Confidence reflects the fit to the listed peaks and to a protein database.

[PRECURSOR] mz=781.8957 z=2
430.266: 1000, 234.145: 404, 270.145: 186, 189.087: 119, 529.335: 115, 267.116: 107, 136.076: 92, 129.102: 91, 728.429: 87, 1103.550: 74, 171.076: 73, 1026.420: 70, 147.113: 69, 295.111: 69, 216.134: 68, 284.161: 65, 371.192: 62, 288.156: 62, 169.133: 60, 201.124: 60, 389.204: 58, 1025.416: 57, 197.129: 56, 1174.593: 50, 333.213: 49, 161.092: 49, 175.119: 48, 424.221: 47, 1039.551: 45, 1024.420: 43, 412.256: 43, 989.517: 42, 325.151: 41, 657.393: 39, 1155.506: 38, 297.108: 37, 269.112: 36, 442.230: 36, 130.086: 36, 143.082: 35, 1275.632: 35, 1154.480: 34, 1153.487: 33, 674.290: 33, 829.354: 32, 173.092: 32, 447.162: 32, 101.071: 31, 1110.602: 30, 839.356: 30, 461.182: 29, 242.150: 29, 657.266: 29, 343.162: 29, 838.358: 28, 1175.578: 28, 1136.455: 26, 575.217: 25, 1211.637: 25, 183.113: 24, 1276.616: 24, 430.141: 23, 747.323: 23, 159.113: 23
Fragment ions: y(1) 147.113, y(2) 234.145, y(3) 333.213, y(4) 430.266, y(5) 529.335, y(6) 657.393, y(7) 728.429, y(9) 989.517, y(10) 1103.550, y(11) 1174.593, y(12) 1275.632, b(2) 189.087, b(3) 288.156, b(4) 389.204, y(1)-H2O 129.102, y(1)-NH3 130.086, y(2)-H2O 216.134, y(4)-H2O 412.256, y(10)-CH4SO 1039.551, y(12)-CH4SO 1211.637, b(2)-H2O 171.076, b(3)-H2O 270.145, b(4)-H2O 371.192, b(5)-H2O 442.230, a(2) 161.092, internal VP-CO 169.133, internal TA 173.092, internal VT-H2O 183.113, internal VP 197.129, internal VT 201.124, internal PVS 284.161, internal NM[Oxidation]AQ 461.182, immonium Q 101.071
Proposed peptide: TSVTANNM[Oxidation]AQVPVSK, 0.99
PTMs: oxidation on M8
Elemental formula: C64H111N19O24S
Precursor mass error: -0.1 ppm
Intensity explained: 73%
Cleavages seen: 12 of 14
Organism: Drosophila melanogaster

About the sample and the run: The sample derives from Drosophila melanogaster. Enzyme used for proteolysis: trypsin. Setup: Q Exactive, HCD.